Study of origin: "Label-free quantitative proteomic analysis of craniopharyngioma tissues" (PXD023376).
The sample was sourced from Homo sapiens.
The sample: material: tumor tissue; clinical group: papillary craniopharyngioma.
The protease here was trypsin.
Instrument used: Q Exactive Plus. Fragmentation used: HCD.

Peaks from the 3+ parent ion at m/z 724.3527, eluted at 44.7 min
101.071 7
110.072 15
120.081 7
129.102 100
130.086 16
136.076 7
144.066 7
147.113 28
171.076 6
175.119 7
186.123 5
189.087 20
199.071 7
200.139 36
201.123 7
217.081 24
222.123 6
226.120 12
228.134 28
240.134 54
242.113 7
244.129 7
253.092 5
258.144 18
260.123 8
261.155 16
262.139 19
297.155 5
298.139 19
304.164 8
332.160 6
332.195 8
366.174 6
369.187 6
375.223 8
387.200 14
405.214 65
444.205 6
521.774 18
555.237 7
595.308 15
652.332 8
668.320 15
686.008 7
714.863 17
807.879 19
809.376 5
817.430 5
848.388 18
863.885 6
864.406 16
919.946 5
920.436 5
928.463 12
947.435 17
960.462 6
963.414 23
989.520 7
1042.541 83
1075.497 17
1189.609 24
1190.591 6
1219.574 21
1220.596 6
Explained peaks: 101.071 immonium Q | 110.072 immonium H | 129.102 y1-H2O | 130.086 y1-NH3 | 147.113 y1 | 189.087 a2 | 199.071 b2-H2O | 217.081 b2 | 244.129 y2-NH3 | 261.155 y2 | 298.139 b3-H2O | 332.195 y3 | 366.174 int IHD | 444.205 b4 | 686.008 y18³⁺ | 807.879 y14²⁺ | 809.376 b7 | 848.388 y7 | 863.885 b15²⁺ | 864.406 y15²⁺ | 919.946 y16-NH3²⁺ | 920.436 b16²⁺ | 928.463 y16²⁺ | 947.435 b17-NH3²⁺ | 963.414 y8
Best candidate: DTVQIHDITGKDC[Carbamidomethyl]QDIANK
Match probability: 0.99
Elemental formula: C89H147N27O34S | Calculated monoisotopic mass: 2170.0324 Da | Mass error: +1.8 ppm | Bonds covered: 12 of 18 | Organism: Homo sapiens | Neutral mass: 2170.036 Da | Residues the ladder does not order: H6-D7, I8-K11, C13-D15